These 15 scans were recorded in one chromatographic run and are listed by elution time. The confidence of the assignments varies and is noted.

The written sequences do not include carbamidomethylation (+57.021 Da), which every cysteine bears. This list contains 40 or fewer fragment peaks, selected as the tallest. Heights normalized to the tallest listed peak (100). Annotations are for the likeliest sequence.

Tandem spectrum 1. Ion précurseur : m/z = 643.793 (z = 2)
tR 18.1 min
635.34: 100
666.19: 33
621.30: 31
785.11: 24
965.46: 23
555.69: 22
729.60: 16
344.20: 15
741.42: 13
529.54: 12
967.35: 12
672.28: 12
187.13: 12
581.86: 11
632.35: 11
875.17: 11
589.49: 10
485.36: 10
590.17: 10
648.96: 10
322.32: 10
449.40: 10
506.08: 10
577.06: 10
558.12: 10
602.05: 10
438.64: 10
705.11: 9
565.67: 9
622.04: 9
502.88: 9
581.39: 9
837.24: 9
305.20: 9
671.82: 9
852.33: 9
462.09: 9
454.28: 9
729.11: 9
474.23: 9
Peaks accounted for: {"322.32": "y2 +FR", "666.19": "y5 +SEQ", "967.35": "y8 +GED", "506.08": "b4", "621.30": "b5 +D", "837.24": "b7 +SE", "965.46": "b8 +Q", "305.20": "y2-NH3"}
Potential peptides:
1. RYGEDSEQFR, probability 85%

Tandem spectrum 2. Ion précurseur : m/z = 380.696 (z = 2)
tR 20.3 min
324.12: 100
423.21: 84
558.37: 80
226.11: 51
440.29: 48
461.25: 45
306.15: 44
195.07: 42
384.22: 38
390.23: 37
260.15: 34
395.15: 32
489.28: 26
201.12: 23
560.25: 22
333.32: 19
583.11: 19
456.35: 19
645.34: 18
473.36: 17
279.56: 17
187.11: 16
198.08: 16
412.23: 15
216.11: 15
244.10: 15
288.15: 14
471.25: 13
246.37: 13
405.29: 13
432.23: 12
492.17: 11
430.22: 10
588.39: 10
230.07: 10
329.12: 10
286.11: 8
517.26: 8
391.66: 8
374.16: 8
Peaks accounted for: no ion series assigned
Potential peptides: not identified

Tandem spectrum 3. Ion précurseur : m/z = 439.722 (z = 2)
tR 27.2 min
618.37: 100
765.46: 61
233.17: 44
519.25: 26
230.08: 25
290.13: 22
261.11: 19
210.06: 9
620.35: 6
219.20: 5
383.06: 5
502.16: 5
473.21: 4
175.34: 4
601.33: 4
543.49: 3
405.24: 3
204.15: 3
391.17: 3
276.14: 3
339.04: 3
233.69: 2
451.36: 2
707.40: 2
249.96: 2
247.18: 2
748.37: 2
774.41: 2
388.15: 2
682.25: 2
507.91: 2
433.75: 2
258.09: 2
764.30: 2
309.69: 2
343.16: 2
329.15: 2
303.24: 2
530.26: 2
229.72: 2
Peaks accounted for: {"175.34": "y1 +R", "290.13": "y2 +D", "405.24": "y3 +D", "519.25": "y4 +N", "618.37": "y5 +V", "765.46": "y6 +F", "261.11": "b2 +IF", "388.15": "y3-NH3", "502.16": "y4-NH3", "601.33": "y5-NH3", "748.37": "y6-NH3", "233.17": "a2"}
Potential peptides:
1. IFVNDDR, probability 95%

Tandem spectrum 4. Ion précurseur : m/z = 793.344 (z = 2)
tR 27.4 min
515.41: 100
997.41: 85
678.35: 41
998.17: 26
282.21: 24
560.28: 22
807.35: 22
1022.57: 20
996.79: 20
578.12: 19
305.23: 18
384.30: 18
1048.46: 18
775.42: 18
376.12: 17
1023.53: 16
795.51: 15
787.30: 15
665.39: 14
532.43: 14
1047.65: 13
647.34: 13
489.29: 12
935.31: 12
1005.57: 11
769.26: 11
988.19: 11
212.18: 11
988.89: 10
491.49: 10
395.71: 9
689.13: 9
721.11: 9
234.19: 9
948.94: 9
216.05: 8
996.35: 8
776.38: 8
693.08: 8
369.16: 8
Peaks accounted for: no ion series assigned
Potential peptides: unidentified

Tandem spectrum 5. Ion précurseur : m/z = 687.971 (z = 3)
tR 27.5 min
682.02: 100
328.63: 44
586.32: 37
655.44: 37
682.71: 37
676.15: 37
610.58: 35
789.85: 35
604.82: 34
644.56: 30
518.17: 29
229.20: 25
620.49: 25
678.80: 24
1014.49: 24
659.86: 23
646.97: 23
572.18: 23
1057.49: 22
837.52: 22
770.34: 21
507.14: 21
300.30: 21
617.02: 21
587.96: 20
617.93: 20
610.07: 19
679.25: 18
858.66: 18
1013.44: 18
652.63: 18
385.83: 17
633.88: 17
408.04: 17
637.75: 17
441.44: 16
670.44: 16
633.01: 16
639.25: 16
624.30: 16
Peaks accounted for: no ion series assigned
Potential peptides: unassigned

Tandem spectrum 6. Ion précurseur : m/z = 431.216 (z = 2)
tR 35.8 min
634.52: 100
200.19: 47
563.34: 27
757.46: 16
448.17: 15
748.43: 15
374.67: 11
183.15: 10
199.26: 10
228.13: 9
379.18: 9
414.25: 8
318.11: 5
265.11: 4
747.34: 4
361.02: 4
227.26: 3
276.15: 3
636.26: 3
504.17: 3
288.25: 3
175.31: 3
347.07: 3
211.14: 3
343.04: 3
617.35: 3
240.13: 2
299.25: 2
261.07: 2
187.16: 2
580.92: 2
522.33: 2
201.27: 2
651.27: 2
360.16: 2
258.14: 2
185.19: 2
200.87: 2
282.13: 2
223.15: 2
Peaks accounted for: {"175.31": "y1 +R", "288.25": "y2 +L", "448.17": "y3 +C", "563.34": "y4 +D", "634.52": "y5 +A", "747.34": "y6 +L", "374.67": "y6^2", "228.13": "b2 +NL", "299.25": "b3 +A", "414.25": "b4 +D", "617.35": "y5-NH3", "211.14": "b2-NH3", "200.19": "a2"}
Potential peptides:
1. NLADCLR, probability 90%

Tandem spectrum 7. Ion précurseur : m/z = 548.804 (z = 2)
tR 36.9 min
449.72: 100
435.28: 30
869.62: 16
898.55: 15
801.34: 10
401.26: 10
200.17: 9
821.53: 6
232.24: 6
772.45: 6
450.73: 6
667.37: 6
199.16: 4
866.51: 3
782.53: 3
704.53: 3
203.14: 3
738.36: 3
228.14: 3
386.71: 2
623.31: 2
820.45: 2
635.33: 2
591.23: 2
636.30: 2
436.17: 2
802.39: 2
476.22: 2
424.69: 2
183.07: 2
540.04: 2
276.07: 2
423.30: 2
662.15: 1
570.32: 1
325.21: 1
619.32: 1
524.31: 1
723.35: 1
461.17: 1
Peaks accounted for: {"772.45": "y7", "386.71": "y7^2", "869.62": "y8 +P", "435.28": "y8^2", "228.14": "b2 +NL", "200.17": "a2"}
Potential peptides:
1. NLPPLTDAQK, probability 50%

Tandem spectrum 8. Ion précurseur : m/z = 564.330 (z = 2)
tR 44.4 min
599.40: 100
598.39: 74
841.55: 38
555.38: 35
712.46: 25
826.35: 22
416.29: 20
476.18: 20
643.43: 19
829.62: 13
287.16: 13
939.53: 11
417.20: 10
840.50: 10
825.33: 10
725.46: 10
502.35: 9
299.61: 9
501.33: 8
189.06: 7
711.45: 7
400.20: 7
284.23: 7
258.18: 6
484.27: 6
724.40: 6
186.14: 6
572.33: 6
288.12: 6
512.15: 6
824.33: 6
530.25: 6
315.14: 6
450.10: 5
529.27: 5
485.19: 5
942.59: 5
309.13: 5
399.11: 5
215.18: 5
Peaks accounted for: {"599.40": "y5", "712.46": "y6 +L", "840.50": "y7 +K", "939.53": "y8 +V", "189.06": "b2 +TS", "416.29": "b4 +VK", "529.27": "b5 +L", "598.39": "b6-H2O", "711.45": "b7-H2O", "501.33": "a5", "555.38": "prec-H2O^2"}
Potential peptides:
1. TSVKLSIHSR, probability 90%

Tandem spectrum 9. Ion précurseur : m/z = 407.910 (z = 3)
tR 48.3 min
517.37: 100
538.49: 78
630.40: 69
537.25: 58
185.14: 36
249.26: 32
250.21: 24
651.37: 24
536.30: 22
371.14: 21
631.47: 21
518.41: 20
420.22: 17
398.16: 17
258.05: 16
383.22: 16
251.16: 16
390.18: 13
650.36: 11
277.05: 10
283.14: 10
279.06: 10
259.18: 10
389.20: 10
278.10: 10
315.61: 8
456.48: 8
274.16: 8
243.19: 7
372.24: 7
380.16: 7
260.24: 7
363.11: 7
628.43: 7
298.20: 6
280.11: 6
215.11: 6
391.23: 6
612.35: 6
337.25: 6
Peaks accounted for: no ion series assigned
Potential peptides: unidentified

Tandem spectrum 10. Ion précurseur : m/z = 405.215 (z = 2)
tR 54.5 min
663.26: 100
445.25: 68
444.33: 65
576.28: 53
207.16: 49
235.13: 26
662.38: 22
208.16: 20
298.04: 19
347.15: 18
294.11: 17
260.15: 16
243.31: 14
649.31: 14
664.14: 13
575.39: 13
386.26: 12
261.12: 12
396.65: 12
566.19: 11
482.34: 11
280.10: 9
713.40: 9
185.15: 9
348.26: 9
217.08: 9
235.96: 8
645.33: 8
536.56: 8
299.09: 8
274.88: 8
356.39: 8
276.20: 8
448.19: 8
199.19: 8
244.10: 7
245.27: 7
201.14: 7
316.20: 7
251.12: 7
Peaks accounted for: {"260.15": "y2 +LK", "347.15": "y3 +S", "444.33": "y4 +P", "575.39": "y5 +M", "662.38": "y6 +S", "235.13": "b2 +FS", "663.26": "b6", "217.08": "b2-H2O", "445.25": "b4-H2O", "207.16": "a2", "645.33": "b6-H2O or y6-NH3", "664.14": "b6 isotope"}
Potential peptides:
1. FSMPSLK, probability 95%

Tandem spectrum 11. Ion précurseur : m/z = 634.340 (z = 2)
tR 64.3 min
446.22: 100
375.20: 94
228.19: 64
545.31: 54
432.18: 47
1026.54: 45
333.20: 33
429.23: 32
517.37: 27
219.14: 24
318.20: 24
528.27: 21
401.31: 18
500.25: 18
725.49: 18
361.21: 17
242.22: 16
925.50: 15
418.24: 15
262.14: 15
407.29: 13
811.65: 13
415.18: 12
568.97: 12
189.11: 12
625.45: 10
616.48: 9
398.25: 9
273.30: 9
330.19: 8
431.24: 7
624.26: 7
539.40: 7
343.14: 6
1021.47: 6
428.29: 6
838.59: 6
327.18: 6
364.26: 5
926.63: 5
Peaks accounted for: {"364.26": "y3 +CGK", "624.26": "y5 +FL", "725.49": "y6 +T", "838.59": "y7 +I", "925.50": "y8 +S", "1026.54": "y9 +T", "242.22": "b2 +IQ", "343.14": "b3 +T", "568.97": "y10-H2O^2", "616.48": "a6", "625.45": "prec-H2O^2", "926.63": "y8 isotope"}
Potential peptides:
1. IQTSITFLCGK, probability 90%

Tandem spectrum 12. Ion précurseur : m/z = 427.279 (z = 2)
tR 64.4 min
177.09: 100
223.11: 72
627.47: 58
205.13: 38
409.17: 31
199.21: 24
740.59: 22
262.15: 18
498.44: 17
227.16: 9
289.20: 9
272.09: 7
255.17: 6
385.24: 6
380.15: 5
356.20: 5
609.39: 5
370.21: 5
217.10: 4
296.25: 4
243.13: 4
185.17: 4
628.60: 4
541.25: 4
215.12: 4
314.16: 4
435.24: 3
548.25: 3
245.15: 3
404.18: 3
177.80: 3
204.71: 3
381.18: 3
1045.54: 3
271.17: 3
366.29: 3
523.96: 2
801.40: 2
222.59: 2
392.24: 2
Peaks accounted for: {"272.09": "y2 +PR", "385.24": "y3 +I", "498.44": "y4 +L", "627.47": "y5 +E", "314.16": "y5^2", "740.59": "y6 +L", "227.16": "b2 +IL", "356.20": "b3 +E", "255.17": "y2-NH3", "609.39": "y5-H2O", "199.21": "a2", "628.60": "y5 isotope"}
Potential peptides:
1. ILELIPR, probability 90%

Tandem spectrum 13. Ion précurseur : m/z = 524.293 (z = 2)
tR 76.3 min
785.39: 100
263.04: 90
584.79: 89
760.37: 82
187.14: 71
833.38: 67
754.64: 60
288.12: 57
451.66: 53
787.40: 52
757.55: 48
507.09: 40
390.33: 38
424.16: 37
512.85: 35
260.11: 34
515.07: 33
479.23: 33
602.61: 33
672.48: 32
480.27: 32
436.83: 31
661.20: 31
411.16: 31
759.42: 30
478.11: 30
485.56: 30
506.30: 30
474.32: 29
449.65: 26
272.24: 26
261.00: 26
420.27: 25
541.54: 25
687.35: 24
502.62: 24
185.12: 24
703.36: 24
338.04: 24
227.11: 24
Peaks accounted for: no ion series assigned
Potential peptides: not identified

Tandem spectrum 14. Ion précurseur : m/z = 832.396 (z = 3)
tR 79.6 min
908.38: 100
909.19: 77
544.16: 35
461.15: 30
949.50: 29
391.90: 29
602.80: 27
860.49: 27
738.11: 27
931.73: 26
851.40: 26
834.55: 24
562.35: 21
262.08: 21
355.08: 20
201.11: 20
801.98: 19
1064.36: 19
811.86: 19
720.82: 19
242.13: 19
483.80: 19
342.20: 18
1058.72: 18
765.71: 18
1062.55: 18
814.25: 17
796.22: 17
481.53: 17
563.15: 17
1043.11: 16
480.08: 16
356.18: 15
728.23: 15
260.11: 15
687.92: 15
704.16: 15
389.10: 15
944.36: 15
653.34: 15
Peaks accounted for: no ion series assigned
Potential peptides: no reliable match

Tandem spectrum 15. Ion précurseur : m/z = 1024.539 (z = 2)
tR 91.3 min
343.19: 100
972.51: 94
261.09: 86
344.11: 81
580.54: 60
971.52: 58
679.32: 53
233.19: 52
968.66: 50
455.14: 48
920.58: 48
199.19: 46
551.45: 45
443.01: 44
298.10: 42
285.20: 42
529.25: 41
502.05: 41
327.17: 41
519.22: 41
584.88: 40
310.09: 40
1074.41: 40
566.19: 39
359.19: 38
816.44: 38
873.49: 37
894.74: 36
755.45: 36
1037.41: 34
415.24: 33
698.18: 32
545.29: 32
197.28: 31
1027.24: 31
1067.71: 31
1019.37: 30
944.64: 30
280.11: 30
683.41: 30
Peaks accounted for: {"343.19": "y3 +PVK", "529.25": "y5 +SV", "971.52": "y9", "894.74": "y17^2", "261.09": "b2 +FL", "545.29": "b5 +LGN", "816.44": "b8 +LTG", "233.19": "a2"}
Potential peptides:
1. FLLGNLTGFNPETDSVPVK, probability 90%

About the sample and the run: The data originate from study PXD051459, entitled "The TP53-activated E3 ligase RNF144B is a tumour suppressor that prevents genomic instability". In terms of species, the sample is from Mus musculus. The study asks which proteins the TP53 target E3 ubiquitin ligase RNF144B controls during suppression of transformation. Oncogene-expressing (E1A and HRas G12V) mouse embryonic fibroblasts carrying a control shRNA against Renilla luciferase or an shRNA against Rnf144b were compared by label-free steady-state proteomics in three biological replicates each. Proteolytic enzyme: trypsin. Tandem mass spectra were obtained on Orbitrap Eclipse by means of HCD fragmentation. Expect fragment mass errors of up to 0.5 m/z.